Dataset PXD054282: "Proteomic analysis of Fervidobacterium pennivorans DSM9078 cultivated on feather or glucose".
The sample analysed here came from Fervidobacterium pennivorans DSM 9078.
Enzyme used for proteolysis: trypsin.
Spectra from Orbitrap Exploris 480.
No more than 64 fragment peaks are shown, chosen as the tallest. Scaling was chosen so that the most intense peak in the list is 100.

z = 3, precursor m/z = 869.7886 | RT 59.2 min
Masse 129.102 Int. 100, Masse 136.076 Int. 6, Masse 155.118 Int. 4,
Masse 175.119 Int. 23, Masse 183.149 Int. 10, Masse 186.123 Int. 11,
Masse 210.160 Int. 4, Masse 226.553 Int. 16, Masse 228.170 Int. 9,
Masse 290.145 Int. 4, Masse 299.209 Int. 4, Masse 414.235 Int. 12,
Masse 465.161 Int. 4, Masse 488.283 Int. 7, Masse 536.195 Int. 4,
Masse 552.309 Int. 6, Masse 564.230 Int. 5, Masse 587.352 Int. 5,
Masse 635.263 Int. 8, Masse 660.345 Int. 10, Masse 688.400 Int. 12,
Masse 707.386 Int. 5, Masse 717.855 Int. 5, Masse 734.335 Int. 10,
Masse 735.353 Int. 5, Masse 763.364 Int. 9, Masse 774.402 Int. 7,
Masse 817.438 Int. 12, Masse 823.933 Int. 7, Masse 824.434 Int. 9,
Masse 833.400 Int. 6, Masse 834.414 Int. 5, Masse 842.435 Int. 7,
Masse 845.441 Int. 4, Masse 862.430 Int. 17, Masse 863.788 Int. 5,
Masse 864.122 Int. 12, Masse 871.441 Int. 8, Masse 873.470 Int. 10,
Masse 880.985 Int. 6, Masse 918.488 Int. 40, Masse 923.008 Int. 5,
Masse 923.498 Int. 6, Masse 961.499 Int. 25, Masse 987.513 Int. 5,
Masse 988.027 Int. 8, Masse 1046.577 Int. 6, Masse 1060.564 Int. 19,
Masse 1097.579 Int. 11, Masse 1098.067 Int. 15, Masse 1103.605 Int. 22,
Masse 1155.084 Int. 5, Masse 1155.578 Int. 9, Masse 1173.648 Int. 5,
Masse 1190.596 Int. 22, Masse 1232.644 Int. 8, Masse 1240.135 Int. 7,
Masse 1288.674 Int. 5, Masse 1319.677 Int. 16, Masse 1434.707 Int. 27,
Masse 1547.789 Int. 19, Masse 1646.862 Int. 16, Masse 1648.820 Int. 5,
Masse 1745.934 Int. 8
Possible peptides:
  KVADGYEVVVIDSEGKTETVVVDR - very high, 99%
Theoretical neutral mass: 2606.3439 Da
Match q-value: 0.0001
Precursor neutral mass: 2606.344 Da
Order taken from the database: G5-Y6
Labelled peaks:
y8	918.488
y13	1434.707
b9	961.499
y1	175.119
y22++	1190.596
y10	1103.605
b10	1060.564
y14	1547.789
b8	862.430
y12	1319.677
y15	1646.862
y6	688.400
y7	817.438
precursor-NH3+++	864.122
b4	414.235
y20++	1097.579
int GK	186.123
y16++	873.470
y12++	660.345
b2	228.170
b7	763.364
y21++ M+1	1155.578
y15++ M+1	824.434
y16	1745.934
y11	1232.644
y23++	1240.135
y4	488.283
y15++	823.933
y14++	774.402
y10++	552.309
y9	1046.577
imm. Y	136.076
y13++	717.855
y5	587.352
y17++	923.008
y21++	1155.084
b12	1288.674
y18++	987.513
precursor-H2O+++	863.788
b11	1173.648
int DGYE	465.161
b16++	845.441
b2-H2O	210.160
b3	299.209
y2	290.145